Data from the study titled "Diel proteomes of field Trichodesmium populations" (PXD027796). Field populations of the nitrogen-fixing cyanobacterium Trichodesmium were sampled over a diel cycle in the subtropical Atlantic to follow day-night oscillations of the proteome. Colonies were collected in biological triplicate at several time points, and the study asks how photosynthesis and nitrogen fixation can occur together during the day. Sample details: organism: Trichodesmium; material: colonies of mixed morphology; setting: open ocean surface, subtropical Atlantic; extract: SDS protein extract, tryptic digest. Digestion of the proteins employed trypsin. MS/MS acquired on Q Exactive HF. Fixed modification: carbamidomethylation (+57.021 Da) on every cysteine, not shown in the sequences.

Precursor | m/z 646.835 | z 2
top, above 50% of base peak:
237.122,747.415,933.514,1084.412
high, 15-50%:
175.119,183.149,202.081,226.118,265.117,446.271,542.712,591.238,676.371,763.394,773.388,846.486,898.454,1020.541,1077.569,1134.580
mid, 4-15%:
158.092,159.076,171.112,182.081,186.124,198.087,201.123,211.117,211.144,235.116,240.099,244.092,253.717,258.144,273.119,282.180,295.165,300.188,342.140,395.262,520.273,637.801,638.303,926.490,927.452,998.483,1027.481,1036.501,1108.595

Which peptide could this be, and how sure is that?
ASGGSSVARPQLY (very strong, 99%)

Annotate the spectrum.
747.42 -> y6, 933.51 -> y8, 1134.58 -> y11, 846.49 -> y7, 226.12 -> int(PQ), 773.39 -> b9, 1020.54 -> y9, 676.37 -> y5, 202.08 -> int(SGG), 1077.57 -> y10, 198.09 -> b3-H2O, 520.27 -> y4, 258.14 -> int(SVA), 342.14 -> b5-H2O, 182.08 -> y1, 159.08 -> b2, 273.12 -> b4, 295.17 -> y2, 171.11 -> int(VA)

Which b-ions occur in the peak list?
b2, b4 and b9.

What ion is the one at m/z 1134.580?
The ion at m/z 1134.580 is y11, corresponding to the last 11 residues (GGSSVARPQLY), charge 1+.

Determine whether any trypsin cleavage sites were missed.
Zero.

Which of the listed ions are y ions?
y1, y2, y4, y5, y6, y7, y8, y9, y10 and y11.